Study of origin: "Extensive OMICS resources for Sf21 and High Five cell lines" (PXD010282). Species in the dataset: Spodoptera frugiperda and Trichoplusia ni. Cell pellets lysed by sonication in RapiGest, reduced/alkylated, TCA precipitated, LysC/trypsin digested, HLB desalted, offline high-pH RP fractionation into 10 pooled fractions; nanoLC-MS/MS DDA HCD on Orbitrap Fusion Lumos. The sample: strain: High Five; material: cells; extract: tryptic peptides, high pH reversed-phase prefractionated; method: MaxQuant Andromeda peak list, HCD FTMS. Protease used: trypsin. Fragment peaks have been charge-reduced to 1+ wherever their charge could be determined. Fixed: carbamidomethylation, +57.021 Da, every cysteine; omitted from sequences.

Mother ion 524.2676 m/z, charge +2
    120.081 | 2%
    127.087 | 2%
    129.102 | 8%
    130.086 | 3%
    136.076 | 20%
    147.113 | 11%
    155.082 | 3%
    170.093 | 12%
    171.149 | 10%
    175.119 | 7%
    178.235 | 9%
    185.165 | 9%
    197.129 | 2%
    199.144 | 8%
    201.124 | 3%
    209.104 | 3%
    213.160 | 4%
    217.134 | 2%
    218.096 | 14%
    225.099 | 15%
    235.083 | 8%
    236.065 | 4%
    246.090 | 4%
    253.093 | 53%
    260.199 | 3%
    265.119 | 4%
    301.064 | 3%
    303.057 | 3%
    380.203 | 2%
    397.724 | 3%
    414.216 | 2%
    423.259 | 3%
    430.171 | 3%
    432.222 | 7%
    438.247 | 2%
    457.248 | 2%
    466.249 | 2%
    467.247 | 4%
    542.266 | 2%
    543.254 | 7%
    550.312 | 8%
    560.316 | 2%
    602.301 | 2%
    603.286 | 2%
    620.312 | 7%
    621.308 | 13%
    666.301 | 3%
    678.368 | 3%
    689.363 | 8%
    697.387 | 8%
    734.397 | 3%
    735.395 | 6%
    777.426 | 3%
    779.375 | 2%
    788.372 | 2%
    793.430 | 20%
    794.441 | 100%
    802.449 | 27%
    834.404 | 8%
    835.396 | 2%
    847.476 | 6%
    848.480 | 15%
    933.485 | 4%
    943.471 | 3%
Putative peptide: NMLEHYIK [99%]
Calculated monoisotopic mass: 1046.5219 Da
Error: -1.2 ppm
Intensity explained: 21%
Backbone bonds with an ion: 7 of 7
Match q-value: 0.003
Protein match: Dipeptidyl peptidase 3 (LOC113495042, A0A7E5VMK3)
Location: 318-325
Taxon: Trichoplusia ni
Measured neutral mass: 1046.521 Da
Order not shown by the fragments: none
Annotation: 129.10 -> y(1)-H2O, 130.09 -> y(1)-NH3, 136.08 -> imm Y, 147.11 -> y(1), 218.10 -> a(2), 246.09 -> b(2), 260.20 -> y(2), 423.26 -> y(3), 467.25 -> y(7)^2, 560.32 -> y(4), 689.36 -> y(5), 802.45 -> y(6), 933.49 -> y(7)